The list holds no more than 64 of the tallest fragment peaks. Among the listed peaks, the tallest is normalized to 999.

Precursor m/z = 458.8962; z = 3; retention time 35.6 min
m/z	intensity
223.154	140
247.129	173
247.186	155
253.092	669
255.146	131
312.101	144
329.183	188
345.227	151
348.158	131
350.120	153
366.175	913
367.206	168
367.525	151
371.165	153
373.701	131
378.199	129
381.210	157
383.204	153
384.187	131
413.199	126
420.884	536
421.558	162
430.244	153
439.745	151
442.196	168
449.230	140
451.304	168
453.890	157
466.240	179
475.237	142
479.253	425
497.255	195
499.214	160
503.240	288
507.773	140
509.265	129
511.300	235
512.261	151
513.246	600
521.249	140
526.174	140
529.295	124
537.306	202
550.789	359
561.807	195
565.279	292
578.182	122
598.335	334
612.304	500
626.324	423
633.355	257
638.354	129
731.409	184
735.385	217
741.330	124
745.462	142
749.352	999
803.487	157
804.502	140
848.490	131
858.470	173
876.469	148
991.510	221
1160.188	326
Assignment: DHIFLHLDHLD, secure
Precursor error: -4.4 ppm | Source protein: Succinate dehydrogenase flavoprotein subunit (CCNA_03642, A0A0H3CCQ9) | Peptide ends: one end was not made by the enzyme | Order not shown by the fragments: D1-H2, L10-D11
Assignments:
223.154	140	unknown
247.129	173	y2
247.186	155	unknown
253.092	669	b2
255.146	131	unknown
312.101	144	unknown
329.183	188	unknown
345.227	151	unknown
348.158	131	unknown
350.120	153	unknown
366.175	913	b3
367.206	168	unknown
367.525	151	unknown
371.165	153	unknown
373.701	131	unknown
378.199	129	unknown
381.210	157	unknown
383.204	153	unknown
384.187	131	y3
413.199	126	unknown
420.884	536	unknown
421.558	162	unknown
430.244	153	unknown
439.745	151	unknown
442.196	168	unknown
449.230	140	unknown
451.304	168	unknown
453.890	157	unknown
466.240	179	unknown
475.237	142	unknown
479.253	425	unknown
497.255	195	unknown
499.214	160	y4
503.240	288	unknown
507.773	140	unknown
509.265	129	unknown
511.300	235	int(HIFL)
512.261	151	unknown
513.246	600	b4
521.249	140	unknown
526.174	140	unknown
529.295	124	unknown
537.306	202	unknown
550.789	359	unknown
561.807	195	y9²⁺
565.279	292	unknown
578.182	122	unknown
598.335	334	a5
612.304	500	y5
626.324	423	b5
633.355	257	unknown
638.354	129	unknown
731.409	184	unknown
735.385	217	unknown
741.330	124	unknown
745.462	142	unknown
749.352	999	y6
803.487	157	unknown
804.502	140	unknown
848.490	131	unknown
858.470	173	b7-H2O
876.469	148	b7
991.510	221	b8
1160.188	326	unknown

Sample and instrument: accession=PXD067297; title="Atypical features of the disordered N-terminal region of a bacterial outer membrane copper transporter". Organism of origin: Caulobacter vibrioides NA1000. Enzymatic digestion was performed using trypsin. The data come from timsTOF Pro.